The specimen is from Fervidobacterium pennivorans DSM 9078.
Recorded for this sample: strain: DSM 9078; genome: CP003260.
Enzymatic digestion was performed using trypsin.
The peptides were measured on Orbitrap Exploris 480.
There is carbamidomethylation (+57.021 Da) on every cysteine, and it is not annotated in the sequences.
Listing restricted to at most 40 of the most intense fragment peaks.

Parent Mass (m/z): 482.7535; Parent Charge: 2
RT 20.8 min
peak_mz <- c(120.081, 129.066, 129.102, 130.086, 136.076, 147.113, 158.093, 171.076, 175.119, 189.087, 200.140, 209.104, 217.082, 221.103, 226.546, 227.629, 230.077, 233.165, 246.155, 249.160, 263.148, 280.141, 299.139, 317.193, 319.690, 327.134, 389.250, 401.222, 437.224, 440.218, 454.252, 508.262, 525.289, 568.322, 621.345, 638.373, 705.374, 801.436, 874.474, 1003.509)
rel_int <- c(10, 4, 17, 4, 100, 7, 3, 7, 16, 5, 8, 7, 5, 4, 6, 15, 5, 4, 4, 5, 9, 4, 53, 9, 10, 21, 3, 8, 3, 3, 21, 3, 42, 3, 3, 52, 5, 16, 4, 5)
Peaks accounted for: 175.119 (y1); 246.155 (y2); 317.193 (y3); 454.252 (y4); 227.629 (y4++); 525.289 (y5); 263.148 (y5++); 638.373 (y6); 319.690 (y6++); 801.436 (y7); 401.222 (y7++); 327.134 (b2); 440.218 (b3); 158.093 (y1-NH3); 437.224 (y4-NH3); 508.262 (y5-NH3); 621.345 (y6-NH3); 299.139 (a2); 209.104 (int(AH)); 280.141 (int(AHA)); 136.076 (Imm-Y)
Match: YYLAHAAR
P(correct): 99%
Other candidates: none in contention
Modified residues: none | Elemental formula: C45H65N13O11 | Error: -0.2 ppm | Share of listed intensity explained: 78% | Bonds covered: 7 of 7 | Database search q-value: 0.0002 | Protein's organism: Fervidobacterium pennivorans | Order not shown by the fragments: none